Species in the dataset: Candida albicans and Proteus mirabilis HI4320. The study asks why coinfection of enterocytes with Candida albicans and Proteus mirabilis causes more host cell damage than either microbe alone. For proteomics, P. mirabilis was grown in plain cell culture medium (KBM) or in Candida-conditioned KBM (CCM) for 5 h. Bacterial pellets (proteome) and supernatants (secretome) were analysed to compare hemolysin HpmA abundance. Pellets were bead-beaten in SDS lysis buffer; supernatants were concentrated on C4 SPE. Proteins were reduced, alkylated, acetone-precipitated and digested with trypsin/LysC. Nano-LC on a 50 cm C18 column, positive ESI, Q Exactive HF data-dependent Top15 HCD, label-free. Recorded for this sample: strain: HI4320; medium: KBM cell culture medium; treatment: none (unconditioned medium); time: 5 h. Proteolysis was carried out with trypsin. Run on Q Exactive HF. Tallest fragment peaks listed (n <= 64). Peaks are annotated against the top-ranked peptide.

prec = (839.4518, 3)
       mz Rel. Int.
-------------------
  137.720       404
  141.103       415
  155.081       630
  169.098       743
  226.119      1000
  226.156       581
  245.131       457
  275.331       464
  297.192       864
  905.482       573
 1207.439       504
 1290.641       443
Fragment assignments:
905.482	y7
169.098	b2 +AP
226.119	b3 +G
141.103	a2
Possible sequences:
1. APGVPLVWHNAQDIINQFDLLR (uncertain)